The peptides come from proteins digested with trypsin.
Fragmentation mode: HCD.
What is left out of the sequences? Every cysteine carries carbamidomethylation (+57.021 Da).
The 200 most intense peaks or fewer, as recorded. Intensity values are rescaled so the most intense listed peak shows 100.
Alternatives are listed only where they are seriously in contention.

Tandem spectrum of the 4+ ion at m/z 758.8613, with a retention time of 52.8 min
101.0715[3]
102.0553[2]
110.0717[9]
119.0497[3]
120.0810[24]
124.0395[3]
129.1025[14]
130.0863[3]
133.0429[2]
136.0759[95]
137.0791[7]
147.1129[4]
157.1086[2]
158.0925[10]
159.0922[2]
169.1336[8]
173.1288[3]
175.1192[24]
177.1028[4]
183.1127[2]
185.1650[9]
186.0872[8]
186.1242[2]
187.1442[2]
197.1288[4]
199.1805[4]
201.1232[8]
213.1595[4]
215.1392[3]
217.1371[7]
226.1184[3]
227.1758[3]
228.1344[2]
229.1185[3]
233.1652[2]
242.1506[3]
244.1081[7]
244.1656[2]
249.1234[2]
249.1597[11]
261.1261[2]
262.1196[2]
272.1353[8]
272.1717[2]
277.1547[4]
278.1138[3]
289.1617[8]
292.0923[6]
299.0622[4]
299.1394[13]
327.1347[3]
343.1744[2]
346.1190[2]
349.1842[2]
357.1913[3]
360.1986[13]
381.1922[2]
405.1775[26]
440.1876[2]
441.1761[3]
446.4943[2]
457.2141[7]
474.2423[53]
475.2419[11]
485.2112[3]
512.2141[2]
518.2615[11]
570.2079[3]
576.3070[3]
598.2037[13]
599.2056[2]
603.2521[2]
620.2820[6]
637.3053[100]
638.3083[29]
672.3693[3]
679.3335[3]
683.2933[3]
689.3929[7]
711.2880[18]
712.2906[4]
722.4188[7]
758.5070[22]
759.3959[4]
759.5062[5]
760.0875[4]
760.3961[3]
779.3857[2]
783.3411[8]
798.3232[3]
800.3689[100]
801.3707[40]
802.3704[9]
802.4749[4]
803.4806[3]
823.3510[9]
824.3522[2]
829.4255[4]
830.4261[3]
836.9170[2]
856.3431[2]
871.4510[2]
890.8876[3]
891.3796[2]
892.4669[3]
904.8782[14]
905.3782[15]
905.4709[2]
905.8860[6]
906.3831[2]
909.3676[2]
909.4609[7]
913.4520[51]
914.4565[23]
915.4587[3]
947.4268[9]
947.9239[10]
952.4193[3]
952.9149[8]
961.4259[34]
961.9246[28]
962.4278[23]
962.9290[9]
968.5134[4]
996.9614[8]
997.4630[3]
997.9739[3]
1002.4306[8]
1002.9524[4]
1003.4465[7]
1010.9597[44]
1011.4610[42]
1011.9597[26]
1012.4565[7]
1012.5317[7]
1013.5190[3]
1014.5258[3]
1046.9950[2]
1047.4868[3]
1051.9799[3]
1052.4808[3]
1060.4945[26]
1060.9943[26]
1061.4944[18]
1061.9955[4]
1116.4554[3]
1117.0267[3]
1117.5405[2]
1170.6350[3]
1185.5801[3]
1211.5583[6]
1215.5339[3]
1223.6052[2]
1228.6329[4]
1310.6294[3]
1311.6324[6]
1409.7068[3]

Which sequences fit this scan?
NACDHLSGFNVCNRYLVVLYYNANR
Confidence in the match: 99%
Runners-up: n/a

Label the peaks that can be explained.
y_6 800.3689 | y_5 637.3053 | immonium Y 136.0759 | y_4 474.2423 | y_7 913.4520 | b_17++ 1010.9597 | b_17++ M+1 1011.4610 | y_6 M+1 801.3707 | b_16++ 961.4259 | y_5 M+1 638.3083 | b_16++ M+1 961.9246 | b_17++ M+2 1011.9597 | b_18++ M+1 1060.9943 | b_18++ 1060.4945 | immonium F 120.0810 | y_1 175.1192 | b_16++ M+2 962.4278 | y_7 M+1 914.4565 | b_6 711.2880 | b_18++ M+2 1061.4944 | b_15++ M+1 905.3782 | b_15++ 904.8782 | YY-CO internal 299.1394 | y_3 360.1986 | b_5 598.2037 | YL-CO internal 249.1597 | y_4 M+1 475.2419 | a_2 158.0925 | b_16++ M+3 962.9290 | y_6 M+2 802.3704 | LV-CO internal 185.1650 | immonium H 110.0717 | b_14++ 823.3510 | LS internal 201.1232 | y_2-NH3 272.1353 | b_2 186.0872 | b_16-NH3++ 952.9149 | y_6-NH3 783.3411 | y_2 289.1617 | b_17++ M+3 1012.4565 | immonium Y M+1 137.0791 | y_14++ 909.4609 | y_4-NH3 457.2141 | b_15++ M+2 905.8860 | y_5-NH3 620.2820 | LV internal 213.1595 | b_6 M+1 712.2906 | YL internal 277.1547 | b_18++ M+3 1061.9955 | YY internal 327.1347 | LS-CO internal 173.1288 | y_7 M+2 915.4587 | a_6 683.2933 | b_10 1116.4554 | YYN internal 441.1761 | a_5 570.2079 | b_19++ 1117.0267 | YN internal 278.1138 | b_7 798.3232 | b_18-NH3++ M+1 1052.4808 | b_16-H2O++ 952.4193 | b_18-NH3++ 1051.9799 | b_3 346.1190 | y_3-NH3 343.1744 | FN internal 262.1196 | b_15++ M+3 906.3831 | b_5 M+1 599.2056 | LS-H2O internal 183.1127 | immonium C(cam) 133.0429 | YYNA internal 512.2141 | y_1-H2O 157.1086

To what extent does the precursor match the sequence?
The error is -0.7 ppm relative to the theoretical m/z of 758.8618.

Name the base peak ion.
m/z 800.3689 is labelled y_6, which refers to the last 6 residues (YYNANR), charge 1+.